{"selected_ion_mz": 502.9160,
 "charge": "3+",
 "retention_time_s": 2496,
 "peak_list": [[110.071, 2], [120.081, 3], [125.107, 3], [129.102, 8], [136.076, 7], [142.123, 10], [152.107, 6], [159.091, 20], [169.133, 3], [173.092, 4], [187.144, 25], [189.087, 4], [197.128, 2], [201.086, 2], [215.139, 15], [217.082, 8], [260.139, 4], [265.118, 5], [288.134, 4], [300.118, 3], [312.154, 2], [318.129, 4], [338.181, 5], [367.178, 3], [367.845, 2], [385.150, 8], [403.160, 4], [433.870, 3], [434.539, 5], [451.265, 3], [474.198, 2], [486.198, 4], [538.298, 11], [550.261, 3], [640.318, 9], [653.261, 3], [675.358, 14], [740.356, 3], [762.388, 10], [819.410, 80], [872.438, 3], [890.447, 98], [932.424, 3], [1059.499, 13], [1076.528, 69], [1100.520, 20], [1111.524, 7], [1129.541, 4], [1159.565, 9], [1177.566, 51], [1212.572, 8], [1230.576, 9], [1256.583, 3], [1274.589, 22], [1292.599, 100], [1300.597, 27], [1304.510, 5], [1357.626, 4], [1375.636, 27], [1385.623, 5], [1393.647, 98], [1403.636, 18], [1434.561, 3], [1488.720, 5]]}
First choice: LTDTWAGSHSLRY (confidence 0.99)
PTMs: none | Error: -0.1 ppm | Intensity explained: 78% | Bond coverage: 11 of 12 | Residues whose order the peaks leave open: R12-Y13
Identified fragments: immonium H 110.07, immonium Y 136.08, immonium W 159.09, a2 187.14, int TD-28 189.09, b2-18 197.13, b2 215.14, int TD 217.08, int TW-28 260.14, int TW 288.13, int TDT-18 300.12, b3-18 312.15, int TDT 318.13, y2 338.18, int DTW-18 385.15, int DTW 403.16, y3 451.27, int DTWA 474.20, y4 538.30, y5 675.36, y6 762.39, y7 819.41, y8-18 872.44, y8 890.45, y9-17 1059.50, y9 1076.53, y10-18 1159.57, y10 1177.57, y11-18 1274.59, y11 1292.60, y12-18 1375.64, y12 1393.65

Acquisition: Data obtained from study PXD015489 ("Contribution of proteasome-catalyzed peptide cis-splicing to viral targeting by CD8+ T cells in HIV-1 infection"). The origin of the sample is Homo sapiens. The sample: strain: C8166; material: T cell line cells; treatment: uninfected; extract: HLA class I-bound peptides (W6/32 immunoprecipitation). No protease digestion was performed before the peptides were measured. Spectra from Orbitrap Fusion Lumos.